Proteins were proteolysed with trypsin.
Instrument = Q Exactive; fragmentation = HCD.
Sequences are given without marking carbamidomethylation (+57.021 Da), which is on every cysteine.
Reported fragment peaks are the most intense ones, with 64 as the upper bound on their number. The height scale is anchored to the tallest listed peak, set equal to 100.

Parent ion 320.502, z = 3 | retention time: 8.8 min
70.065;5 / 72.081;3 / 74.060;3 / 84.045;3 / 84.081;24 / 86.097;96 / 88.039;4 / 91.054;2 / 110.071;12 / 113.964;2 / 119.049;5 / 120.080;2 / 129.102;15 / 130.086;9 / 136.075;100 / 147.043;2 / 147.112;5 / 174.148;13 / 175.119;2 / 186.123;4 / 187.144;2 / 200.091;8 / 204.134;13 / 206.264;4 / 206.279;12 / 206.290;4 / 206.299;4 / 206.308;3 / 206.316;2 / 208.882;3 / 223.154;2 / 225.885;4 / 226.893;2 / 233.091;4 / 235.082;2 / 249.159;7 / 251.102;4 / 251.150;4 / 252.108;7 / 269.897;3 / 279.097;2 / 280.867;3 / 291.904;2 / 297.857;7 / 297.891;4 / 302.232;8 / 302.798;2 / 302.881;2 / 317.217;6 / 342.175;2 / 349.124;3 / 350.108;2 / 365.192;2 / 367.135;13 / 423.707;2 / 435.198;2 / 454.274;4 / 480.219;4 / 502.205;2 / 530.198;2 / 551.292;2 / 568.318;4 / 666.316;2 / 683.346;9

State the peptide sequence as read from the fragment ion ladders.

The precursor, m/z 320.502 with charge state 3+, has neutral mass 958.484 Da.

y series from the C-terminal end, starting value H2O + H+ (19.018):
y1 147.112: +128.094 = K
y2 204.134: +57.022 = G
y3 317.217: +113.083 = L/I
y4 454.274: +137.057 = H
y5 568.318: +114.044 = N
y6 683.346: +115.028 = D
Mass difference, last y ion to MH+: 276.15 = possibly L/I + Y (order not shown)

So far the sequence reads {276.15}DNHLGK, with masses in place of the unread parts. L = Leu or Ile.

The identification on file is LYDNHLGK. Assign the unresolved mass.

276.15 Da is LY, whose residues add up to 276.147.
Its calculated mass is 958.487 Da, and the precursor gives 958.484.

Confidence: 99%
Peak labels:
y1++	74.06
imm(K-NH3)	84.08
imm(L/I)	86.10
imm(D)	88.04
imm(H)	110.07
y1-H2O	129.10
y1-NH3	130.09
imm(Y)	136.08
y1	147.11
y2-H2O	186.12
y2	204.13
HL-CO internal	223.15
a2	249.16
YD-CO internal	251.10
HL internal	251.15
NH internal	252.11
YD internal	279.10
y3	317.22
y6++	342.18
NHL internal	365.19
DNH internal	367.14
y7++	423.71
y4	454.27
DNHL internal	480.22
YDNH internal	530.20
y5-NH3	551.29
y5	568.32
y6-NH3	666.32
y6	683.35